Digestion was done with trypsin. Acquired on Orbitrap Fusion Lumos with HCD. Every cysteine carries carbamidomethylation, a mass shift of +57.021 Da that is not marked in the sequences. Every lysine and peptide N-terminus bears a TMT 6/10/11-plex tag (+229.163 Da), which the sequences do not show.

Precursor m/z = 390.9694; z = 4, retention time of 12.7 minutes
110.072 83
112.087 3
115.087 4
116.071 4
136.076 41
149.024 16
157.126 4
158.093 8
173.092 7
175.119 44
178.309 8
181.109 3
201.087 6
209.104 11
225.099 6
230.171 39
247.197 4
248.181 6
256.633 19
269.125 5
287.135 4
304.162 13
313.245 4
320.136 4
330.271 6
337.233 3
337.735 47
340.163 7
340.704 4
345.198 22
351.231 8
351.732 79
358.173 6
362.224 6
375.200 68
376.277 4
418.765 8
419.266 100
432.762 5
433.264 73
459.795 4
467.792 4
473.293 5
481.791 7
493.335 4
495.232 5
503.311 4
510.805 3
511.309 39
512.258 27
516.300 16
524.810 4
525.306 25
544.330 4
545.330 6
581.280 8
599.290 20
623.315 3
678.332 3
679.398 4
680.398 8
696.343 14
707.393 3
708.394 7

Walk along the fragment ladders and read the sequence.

Precursor m/z = 390.9694, charge = 4+, neutral mass = 1559.848 Da.

Stepping through the y ions from the C-terminus, beginning from water plus a proton (19.018):
y1 175.119: +156.101 = R
y2 304.162: +129.043 = E
y3 375.200: +71.038 = A
y4 512.258: +137.058 = H
y5 599.290: +87.032 = S
y6 696.343: +97.053 = P
Step from the final y ion to the whole peptide (MH+): 864.51 = an unassigned stretch

Putting the steps together: <gap 864.51>PSHAER. This is not a full sequence.

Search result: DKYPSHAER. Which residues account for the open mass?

864.51 = [+229.1629]-DK[+229.1629]Y (calculated 864.511)
Total: 1559.846 Da calculated, 1559.848 Da from the precursor.

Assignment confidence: 0.99
Interpreted peaks: immonium H 110.072, immonium R-NH3 112.087, immonium Y 136.076, y1-NH3 158.093, AE-CO internal 173.092, y1 175.119, HA-CO internal 181.109, AE internal 201.087, HA internal 209.104, SH internal 225.099, intact tag 230.171, y4++ 256.633, y2 304.162, y6-NH3++ 340.163, b1 345.198, b2++ 351.732, y3-NH3 358.173, y3 375.200, b3++ 433.264, b4++ 481.791, y4-NH3 495.232, y4 512.258, b5-H2O++ 516.300, b5++ 525.306, y5-H2O 581.280, y5 599.290, y6-H2O 678.332, y6 696.343